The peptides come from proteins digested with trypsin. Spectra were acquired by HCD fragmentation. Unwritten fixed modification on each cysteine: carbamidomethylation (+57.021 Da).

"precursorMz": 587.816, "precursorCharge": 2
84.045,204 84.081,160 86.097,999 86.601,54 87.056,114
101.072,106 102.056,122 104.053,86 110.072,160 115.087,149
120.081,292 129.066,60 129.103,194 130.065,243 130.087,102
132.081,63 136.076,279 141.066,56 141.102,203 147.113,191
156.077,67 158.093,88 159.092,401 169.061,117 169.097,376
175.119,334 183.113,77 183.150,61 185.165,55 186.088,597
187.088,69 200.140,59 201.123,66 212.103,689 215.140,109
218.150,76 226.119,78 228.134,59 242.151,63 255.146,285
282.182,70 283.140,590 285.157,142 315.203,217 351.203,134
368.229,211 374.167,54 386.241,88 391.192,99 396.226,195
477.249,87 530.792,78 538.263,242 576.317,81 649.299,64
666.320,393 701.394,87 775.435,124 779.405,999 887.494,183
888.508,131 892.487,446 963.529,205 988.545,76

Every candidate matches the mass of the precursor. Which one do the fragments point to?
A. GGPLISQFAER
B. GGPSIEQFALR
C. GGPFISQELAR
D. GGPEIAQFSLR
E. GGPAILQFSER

GGPAILQFSER, option E. How many b and y ions does each candidate match? 4 for A, 4 for B, 4 for C, 4 for D and 11 for E.

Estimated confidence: 0.99
Peak identities: 84.045 imm(E-H2O), 86.097 imm(L/I), 87.056 a2, 101.072 imm(Q), 102.056 imm(E), 120.081 imm(F), 141.102 int. PA-CO, 158.093 y1-NH3, 169.097 int. PA, 175.119 y1, 212.103 b3, 226.119 int. GPA, 242.151 int. LQ, 255.146 a4, 282.182 int. PAI, 283.140 b4, 368.229 a5, 374.167 y3-NH3, 391.192 y3, 396.226 b5, 530.792 y9++, 538.263 y4, 649.299 y5-NH3, 666.320 y5, 779.405 y6, 892.487 y7, 963.529 y8